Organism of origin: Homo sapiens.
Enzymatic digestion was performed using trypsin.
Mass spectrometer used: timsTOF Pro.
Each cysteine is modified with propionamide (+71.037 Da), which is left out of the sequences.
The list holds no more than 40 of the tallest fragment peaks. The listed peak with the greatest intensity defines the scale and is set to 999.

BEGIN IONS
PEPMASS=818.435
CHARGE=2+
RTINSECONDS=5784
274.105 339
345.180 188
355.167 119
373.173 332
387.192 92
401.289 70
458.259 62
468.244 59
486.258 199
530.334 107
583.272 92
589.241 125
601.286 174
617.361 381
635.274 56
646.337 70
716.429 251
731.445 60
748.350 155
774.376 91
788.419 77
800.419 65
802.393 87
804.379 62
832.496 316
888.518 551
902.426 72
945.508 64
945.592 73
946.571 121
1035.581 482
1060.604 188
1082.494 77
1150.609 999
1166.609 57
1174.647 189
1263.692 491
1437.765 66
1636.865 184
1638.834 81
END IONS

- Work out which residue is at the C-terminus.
  Arginine [R].

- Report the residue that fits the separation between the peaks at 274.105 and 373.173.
  A gap of 99.068 fits valine (V), residue mass 99.068.

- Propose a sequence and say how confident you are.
  1) SDAVLDFATVSEILR - 0.99

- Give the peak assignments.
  [(274.105, "b3"), (345.180, "a4"), (355.167, "b4-H2O"), (373.173, "b4"), (401.289, "y3"), (458.259, "a5"), (468.244, "b5-H2O"), (486.258, "b5"), (530.334, "y4"), (583.272, "b6-H2O"), (601.286, "b6"), (617.361, "y5"), (716.429, "y6"), (748.350, "b7"), (888.518, "y8"), (902.426, "b9-H2O"), (1035.581, "y9"), (1150.609, "y10"), (1263.692, "y11")]